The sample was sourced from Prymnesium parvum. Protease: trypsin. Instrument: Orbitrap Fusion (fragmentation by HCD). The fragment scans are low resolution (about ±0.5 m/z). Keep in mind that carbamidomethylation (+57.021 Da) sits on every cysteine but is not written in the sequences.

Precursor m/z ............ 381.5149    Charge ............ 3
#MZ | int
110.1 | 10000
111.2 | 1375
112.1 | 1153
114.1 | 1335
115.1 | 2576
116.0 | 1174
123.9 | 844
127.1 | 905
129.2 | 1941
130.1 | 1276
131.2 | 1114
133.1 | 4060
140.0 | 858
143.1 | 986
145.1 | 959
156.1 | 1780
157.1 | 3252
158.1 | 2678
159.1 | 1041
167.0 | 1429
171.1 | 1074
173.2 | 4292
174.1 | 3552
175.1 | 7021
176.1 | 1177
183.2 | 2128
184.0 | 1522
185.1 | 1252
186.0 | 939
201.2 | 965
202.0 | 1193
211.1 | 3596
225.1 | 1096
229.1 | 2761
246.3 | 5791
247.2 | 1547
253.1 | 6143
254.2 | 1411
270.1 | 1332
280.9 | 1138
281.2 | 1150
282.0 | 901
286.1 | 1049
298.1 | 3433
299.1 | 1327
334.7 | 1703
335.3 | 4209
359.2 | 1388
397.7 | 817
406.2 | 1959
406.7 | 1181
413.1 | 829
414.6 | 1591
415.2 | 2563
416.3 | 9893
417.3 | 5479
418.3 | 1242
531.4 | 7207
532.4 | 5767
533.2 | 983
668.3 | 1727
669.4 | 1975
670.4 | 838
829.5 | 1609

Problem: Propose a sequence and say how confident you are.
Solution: NSLCHDGLAR
Confidence: very high, 99%

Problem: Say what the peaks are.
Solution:
| m/z | ion |
|---|---|
| 175.1 | y1 |
| 246.3 | y2 |
| 359.2 | y3 |
| 416.3 | y4 |
| 531.4 | y5 |
| 668.3 | y6 |
| 334.7 | y6²⁺ |
| 414.6 | y7²⁺ |
| 202.0 | b2 |
| 157.1 | y1-H2O |
| 229.1 | y2-NH3 |
| 110.1 | H immonium |

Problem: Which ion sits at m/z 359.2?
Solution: What appears at m/z 359.2 is y3, namely the last 3 residues (LAR), charge 1+.

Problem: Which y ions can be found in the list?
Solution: y1, y2, y3, y4, y5, y6 and y7.

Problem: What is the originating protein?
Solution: 40S ribosomal protein S12 (AB1Y20_003893, A0AB34J5X5), residues 35 to 44.

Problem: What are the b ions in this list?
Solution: b2.